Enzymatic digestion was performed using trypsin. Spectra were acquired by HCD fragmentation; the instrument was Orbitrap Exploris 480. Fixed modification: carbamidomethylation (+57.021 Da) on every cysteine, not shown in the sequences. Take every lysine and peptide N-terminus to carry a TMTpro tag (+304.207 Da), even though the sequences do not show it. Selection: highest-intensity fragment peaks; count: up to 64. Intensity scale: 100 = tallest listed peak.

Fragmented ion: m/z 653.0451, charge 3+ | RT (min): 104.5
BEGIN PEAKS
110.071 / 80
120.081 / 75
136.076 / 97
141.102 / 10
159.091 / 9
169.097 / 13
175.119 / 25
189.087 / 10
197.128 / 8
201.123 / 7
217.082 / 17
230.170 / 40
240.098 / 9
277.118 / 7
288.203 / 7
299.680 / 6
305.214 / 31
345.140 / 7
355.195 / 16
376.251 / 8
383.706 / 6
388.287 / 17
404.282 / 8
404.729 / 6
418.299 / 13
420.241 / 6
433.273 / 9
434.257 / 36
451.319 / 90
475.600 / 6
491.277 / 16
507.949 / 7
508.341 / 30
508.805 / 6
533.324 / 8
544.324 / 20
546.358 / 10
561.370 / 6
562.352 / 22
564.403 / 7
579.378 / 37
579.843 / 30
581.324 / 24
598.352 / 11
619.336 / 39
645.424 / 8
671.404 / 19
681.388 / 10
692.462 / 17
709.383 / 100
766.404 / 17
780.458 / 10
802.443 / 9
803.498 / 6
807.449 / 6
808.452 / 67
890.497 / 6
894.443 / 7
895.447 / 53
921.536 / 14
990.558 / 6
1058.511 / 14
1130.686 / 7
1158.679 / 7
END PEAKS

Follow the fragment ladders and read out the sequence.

The precursor at m/z 653.0451, charge 3+, has a neutral mass of 1956.113 Da.

With water plus a proton (19.018) as the starting point, the y ladder from the C-terminus reads:
y1 451.319: +432.301 = K(+304.21)
y2 579.378: +128.059 = Q
y3 692.462: +113.084 = L/I
From: last y ion; to: whole peptide (MH+); difference: 1264.66 = a gap that this step does not resolve

The b ions, taken from the N-terminus, build up from a proton (1.007):
b1 434.257: +433.250 = E with the terminal +304.21
b2 581.324: +147.067 = F
b3 709.383: +128.059 = Q
b4 808.452: +99.069 = V
b5 921.536: +113.084 = L/I

b 921.536 plus y 692.462 differs from the neutral mass plus two protons by 344.13 = a gap that this step does not resolve

The steps fix EFQVL(344.13 Da)LQK, where a mass stands for residues that they leave open. Mass does not tell L from I, so L stands for either.

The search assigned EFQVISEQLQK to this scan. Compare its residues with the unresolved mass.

- SEQ: calculated 344.133, observed 344.13
Whole peptide: calculated 1956.118 Da, measured 1956.113.

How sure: confident
Fragment assignments: 120.081 is F immonium, 305.214 is intact tag, 345.140 is internal-SEQ, 434.257 is b1, 451.319 is y1, 561.370 is y2-H2O, 562.352 is y2-NH3, 579.378 is y2, 581.324 is b2, 681.388 is a3, 692.462 is y3, 709.383 is b3, 780.458 is a4, 803.498 is y4-NH3, 808.452 is b4, 921.536 is b5, 990.558 is b6-H2O
Probably co-isolated: ADQFEYVMYGK (3+, m/z 653.68): 491.277 is b2, 508.341 is y2, 619.336 is b3, 671.404 is y3, 766.404 is b4, 802.443 is y4, 895.447 is b5, 1058.511 is b6